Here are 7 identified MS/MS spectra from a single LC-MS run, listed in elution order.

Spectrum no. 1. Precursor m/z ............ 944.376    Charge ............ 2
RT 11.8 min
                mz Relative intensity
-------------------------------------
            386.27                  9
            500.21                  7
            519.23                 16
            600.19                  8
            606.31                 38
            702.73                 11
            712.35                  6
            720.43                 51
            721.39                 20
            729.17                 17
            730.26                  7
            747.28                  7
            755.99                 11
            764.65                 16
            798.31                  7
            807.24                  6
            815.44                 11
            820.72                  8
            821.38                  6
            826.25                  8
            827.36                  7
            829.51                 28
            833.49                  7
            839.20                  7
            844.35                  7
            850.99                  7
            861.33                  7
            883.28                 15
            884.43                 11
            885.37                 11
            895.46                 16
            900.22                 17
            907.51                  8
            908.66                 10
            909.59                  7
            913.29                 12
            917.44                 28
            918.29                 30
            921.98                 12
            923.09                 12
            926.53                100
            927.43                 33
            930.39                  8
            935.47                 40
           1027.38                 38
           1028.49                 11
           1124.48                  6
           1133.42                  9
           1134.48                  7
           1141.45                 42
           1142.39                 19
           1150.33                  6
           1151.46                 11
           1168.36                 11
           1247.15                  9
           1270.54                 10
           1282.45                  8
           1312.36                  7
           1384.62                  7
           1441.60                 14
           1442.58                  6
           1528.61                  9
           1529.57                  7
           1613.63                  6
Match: ETESGNENSGYNSDEQK
Match probability: 99%
Formula: C73H110N22O37
Assignments:
y3-H2O 386.27
y4 519.23
b6-H2O 600.19
y5 606.31
y13-H2O++ 712.35
y6 720.43
b7-H2O 729.17
b7 747.28
y14-H2O++ 755.99
y15++ 829.51
b8-NH3 844.35
b8 861.33
y7 883.28
b9-H2O 930.39
parent-H2O++ 935.47
y9 1027.38
y9 M+1 1028.49
y10-NH3 1124.48
y10 1141.45
y10 M+1 1142.39
b11-H2O 1150.33
b11-NH3 1151.46
b11 1168.36
y11 1270.54
b12 1282.45
y12 1384.62
y13 1441.60
y13 M+1 1442.58
y14 1528.61
y14 M+1 1529.57
b15 1613.63

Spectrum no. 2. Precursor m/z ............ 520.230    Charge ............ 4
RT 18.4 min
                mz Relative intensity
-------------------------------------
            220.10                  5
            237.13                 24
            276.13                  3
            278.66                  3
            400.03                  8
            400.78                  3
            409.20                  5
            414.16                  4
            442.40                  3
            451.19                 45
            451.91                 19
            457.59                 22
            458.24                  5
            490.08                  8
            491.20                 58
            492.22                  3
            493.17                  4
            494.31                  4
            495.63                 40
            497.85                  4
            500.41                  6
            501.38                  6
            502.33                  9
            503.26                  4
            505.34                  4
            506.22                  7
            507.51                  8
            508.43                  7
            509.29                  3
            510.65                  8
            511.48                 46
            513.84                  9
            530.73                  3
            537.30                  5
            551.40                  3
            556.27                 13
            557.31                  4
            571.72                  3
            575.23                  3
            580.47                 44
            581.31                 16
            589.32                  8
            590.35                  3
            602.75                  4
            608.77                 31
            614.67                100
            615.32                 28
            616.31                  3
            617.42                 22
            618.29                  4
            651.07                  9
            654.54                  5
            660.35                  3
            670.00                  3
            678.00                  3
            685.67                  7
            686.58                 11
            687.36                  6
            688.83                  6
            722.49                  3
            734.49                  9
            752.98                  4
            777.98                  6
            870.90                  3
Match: HTGESPHVC[Carbamidomethyl]GDC[Carbamidomethyl]GKFFSR
Match probability: 90%
Formula: C87H128N28O28S2
Assignments:
y3 409.20
y7++ 451.19
y9++ 537.30
y4 556.27
y4 M+1 557.31
b11-H2O++ 580.47
y10++ 617.42

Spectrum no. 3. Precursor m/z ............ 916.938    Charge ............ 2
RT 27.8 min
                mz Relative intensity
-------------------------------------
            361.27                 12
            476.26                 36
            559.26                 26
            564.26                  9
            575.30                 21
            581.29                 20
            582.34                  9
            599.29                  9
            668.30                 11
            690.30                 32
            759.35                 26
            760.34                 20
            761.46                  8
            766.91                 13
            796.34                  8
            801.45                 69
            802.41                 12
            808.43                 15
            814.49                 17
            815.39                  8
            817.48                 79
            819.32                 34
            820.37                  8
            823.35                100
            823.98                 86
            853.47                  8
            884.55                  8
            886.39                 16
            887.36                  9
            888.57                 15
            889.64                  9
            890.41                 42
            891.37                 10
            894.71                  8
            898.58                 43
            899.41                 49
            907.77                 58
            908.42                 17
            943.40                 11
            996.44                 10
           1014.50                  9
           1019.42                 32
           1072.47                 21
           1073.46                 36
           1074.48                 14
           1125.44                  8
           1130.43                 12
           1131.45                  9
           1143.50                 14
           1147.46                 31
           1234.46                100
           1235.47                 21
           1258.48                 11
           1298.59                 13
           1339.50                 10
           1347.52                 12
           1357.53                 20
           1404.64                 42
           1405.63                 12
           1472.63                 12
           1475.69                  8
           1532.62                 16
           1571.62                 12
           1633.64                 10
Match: AQTGAGLSQEAEDVDVSR
Match probability: 99%
Formula: C73H121N23O32
Assignments:
y3 361.27
y4 476.26
y5 575.30
b7-H2O 581.29
b7 599.29
b8-H2O 668.30
y6 690.30
y15++ 766.91
b9-H2O 796.34
b9 814.49
b9 M+1 815.39
y16++ 817.48
y7 819.32
y7 M+1 820.37
y8 890.41
y8 M+1 891.37
parent-H2O++ 907.77
b10 943.40
b11-H2O 996.44
b11 1014.50
y9 1019.42
b12-H2O 1125.44
y10-NH3 1130.43
y10-NH3 M+1 1131.45
b12 1143.50
y10 1147.46
y11 1234.46
y11 M+1 1235.47
b13 1258.48
b14-H2O 1339.50
y12 1347.52
b14 1357.53
y13 1404.64
y13 M+1 1405.63
b15 1472.63
y14 1475.69
y15 1532.62
b16 1571.62
y16 1633.64

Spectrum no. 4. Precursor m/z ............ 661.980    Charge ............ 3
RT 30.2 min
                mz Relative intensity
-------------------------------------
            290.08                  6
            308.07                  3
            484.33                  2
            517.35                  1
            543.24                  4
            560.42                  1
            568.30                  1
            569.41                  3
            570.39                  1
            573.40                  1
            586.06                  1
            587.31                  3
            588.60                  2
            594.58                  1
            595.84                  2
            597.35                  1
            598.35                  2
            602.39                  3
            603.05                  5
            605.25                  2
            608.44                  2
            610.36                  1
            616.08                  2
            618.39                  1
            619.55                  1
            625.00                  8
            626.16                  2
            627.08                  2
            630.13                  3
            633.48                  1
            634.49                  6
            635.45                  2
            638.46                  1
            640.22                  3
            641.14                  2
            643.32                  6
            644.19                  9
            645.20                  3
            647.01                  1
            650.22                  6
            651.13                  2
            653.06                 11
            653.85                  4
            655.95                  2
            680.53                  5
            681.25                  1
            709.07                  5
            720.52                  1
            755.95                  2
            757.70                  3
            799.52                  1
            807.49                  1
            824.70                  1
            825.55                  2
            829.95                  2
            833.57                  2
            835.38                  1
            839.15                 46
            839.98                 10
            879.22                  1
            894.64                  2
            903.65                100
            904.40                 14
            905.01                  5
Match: GSLISHQLVHTGEGPYEC[Carbamidomethyl]
Match probability: 90%
Formula: C85H130N24O29S
Assignments:
y2-H2O 290.08
y2 308.07
b11++ 587.31
b13++ 680.53
b14++ 709.07
b16++ 839.15
b17++ 903.65

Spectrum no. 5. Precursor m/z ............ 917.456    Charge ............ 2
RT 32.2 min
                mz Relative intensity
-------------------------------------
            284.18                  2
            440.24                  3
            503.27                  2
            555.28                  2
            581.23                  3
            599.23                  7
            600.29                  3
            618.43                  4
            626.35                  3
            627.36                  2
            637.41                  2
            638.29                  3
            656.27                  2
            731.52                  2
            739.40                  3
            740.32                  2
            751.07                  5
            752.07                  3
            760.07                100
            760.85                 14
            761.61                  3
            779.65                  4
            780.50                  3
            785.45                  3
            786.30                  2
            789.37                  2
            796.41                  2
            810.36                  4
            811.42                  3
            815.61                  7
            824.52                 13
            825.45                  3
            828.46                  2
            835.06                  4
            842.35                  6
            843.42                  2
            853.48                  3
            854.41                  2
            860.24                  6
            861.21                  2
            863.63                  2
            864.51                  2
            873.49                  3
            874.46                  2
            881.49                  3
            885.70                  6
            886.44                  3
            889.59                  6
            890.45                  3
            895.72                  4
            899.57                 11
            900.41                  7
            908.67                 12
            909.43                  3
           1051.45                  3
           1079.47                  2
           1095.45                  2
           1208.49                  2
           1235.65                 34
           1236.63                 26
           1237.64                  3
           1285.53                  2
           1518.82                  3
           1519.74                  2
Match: DAEPGEPSGALALAN[Deamidated]GHVK
Match probability: 95%
Formula: C78H124N22O29
Assignments:
y4 440.24
y5 555.28
b6-H2O 581.23
b6 599.23
b6 M+1 600.29
y13++ 618.43
y6 626.35
y7 739.40
y16++ 760.07
y8 810.36
y17++ 824.52
parent-H2O++ 908.67
y11 1051.45
b12 1095.45
y13 1235.65
y13 M+1 1236.63
y16 1518.82
y16 M+1 1519.74

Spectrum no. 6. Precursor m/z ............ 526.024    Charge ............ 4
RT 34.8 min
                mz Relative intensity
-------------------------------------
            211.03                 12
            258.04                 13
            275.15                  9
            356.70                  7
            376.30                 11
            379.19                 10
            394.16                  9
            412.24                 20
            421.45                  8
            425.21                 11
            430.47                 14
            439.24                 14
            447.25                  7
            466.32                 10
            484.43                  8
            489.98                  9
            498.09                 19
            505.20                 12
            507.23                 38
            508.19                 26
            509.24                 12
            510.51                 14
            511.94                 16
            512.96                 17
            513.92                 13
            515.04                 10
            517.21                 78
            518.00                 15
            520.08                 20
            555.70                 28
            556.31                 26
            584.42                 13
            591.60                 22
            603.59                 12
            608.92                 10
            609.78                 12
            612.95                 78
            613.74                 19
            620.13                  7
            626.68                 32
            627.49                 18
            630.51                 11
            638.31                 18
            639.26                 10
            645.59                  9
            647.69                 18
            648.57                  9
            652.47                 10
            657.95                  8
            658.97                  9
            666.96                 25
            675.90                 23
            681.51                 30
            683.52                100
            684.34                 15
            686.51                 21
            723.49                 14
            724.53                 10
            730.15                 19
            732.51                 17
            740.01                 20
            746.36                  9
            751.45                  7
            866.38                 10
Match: PEC[Carbamidomethyl]KQSFGLSSELLLHQK
Match probability: 99%
Formula: C92H149N25O29S
Assignments:
b4++ or y2-NH3 258.04
y2 275.15
b6-H2O++ 356.70
y3-H2O 394.16
y3 412.24
b7++ 439.24
y8++ 484.43
b4-NH3 498.09
y4-H2O 507.23
y10++ 584.42
y11++ 612.95
y5 638.31
y5 M+1 639.26
b12++ 675.90
y12++ 686.51
b6 or y13++ 730.15
b13++ 732.51
y6 751.45

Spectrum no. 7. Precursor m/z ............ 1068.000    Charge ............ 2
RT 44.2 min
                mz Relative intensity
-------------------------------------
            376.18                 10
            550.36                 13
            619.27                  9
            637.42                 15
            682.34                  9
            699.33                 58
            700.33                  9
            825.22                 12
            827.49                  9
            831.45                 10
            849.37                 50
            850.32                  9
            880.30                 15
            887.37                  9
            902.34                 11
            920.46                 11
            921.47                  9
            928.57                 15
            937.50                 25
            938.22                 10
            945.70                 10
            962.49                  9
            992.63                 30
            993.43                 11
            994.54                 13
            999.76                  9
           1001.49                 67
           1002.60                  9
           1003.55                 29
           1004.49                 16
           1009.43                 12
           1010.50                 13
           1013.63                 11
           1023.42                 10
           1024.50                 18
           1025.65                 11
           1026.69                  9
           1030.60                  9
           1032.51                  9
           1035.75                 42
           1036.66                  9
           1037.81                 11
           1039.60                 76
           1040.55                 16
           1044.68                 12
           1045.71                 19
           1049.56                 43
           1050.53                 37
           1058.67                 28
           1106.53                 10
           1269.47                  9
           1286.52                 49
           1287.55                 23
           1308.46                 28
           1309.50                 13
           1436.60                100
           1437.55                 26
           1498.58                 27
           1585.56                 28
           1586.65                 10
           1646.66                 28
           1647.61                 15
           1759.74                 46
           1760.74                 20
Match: LHLWSPDPC[Carbamidomethyl]SDQPLLNQD
Match probability: 99%
Formula: C93H139N25O31S
Assignments:
y3 376.18
b4 550.36
b5-H2O 619.27
b5 637.42
y6-NH3 682.34
y6 699.33
y6 M+1 700.33
y7 827.49
b7-H2O 831.45
b7 849.37
b7 M+1 850.32
b16++ 937.50
b17++ 1001.49
b9 1106.53
y11-NH3 1269.47
y11 1286.52
y11 M+1 1287.55
b11 1308.46
b11 M+1 1309.50
b12 1436.60
b12 M+1 1437.55
y13 1498.58
y14 1585.56
y14 M+1 1586.65
b14 1646.66
b14 M+1 1647.61
b15 1759.74
b15 M+1 1760.74

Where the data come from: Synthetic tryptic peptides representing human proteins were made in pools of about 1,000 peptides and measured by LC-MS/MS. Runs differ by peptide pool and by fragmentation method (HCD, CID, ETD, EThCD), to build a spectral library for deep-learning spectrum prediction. Synthetic tryptic peptide pools, 1 h LC gradient, Orbitrap Fusion Lumos, DDA with HCD, ion trap CID, ETD fragmentation methods. Conditions of this sample: run type: standard; material: synthetic tryptic peptide pool. Fragmentation by CID. The fragment scans are low resolution (about ±0.5 m/z). Material: synthetic peptides.